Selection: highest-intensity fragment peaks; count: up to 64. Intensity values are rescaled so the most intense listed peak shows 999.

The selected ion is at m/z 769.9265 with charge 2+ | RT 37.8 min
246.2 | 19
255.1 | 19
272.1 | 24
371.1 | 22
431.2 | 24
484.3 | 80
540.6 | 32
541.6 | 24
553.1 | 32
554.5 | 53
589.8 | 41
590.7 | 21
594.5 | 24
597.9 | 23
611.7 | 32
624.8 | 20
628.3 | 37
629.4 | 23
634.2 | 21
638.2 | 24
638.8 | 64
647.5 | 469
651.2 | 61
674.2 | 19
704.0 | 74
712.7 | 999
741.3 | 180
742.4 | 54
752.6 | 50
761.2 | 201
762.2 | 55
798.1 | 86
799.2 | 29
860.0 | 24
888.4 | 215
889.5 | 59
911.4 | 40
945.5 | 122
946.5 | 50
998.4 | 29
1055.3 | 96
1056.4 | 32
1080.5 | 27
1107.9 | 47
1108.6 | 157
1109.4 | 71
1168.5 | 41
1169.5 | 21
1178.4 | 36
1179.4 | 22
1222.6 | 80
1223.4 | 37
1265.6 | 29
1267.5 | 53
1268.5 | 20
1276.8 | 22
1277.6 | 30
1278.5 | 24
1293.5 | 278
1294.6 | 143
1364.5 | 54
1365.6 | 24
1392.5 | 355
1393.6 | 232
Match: DRVLGSIFGYNAVK - 99%
Mods: none | Molecular formula: C70H111N19O20 | Calculated monoisotopic mass: 1537.8253 Da | Error: +8.6 ppm | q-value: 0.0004 | Protein's organism: Trichococcus patagoniensis
Labelled peaks: 246.2: y2; 431.2: y4; 651.2: y6; 798.1: y7; 911.4: y8; 998.4: y9; 1055.3: y10; 1168.5: y11; 1267.5: y12; 712.7: y13 2+; 272.1: b2; 371.1: b3; 484.3: b4; 628.3: b6; 741.3: b7; 888.4: b8; 945.5: b9; 1108.6: b10; 1222.6: b11; 1293.5: b12; 647.5: b12 2+; 1392.5: b13; 255.1: b2-NH3; 1080.5: a10; 1265.6: a12; 742.4: b7 iso1; 799.2: y7 iso1; 889.5: b8 iso1; 946.5: b9 iso1; 1056.4: y10 iso1; 1109.4: b10 iso1; 1169.5: y11 iso1; 1223.4: b11 iso1; 1268.5: y12 iso1; 1294.6: b12 iso1; 1393.6: b13 iso1

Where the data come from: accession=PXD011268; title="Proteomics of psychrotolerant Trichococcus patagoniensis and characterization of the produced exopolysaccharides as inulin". The sample was taken from Trichococcus patagoniensis. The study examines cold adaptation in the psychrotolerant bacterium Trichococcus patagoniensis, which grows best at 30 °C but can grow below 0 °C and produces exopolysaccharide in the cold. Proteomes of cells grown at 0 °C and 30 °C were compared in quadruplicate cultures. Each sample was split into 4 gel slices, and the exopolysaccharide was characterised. Protease used: trypsin. Precursors were fragmented using CID; instrument: LTQ Orbitrap. The fragment scans are low resolution (about ±0.5 m/z).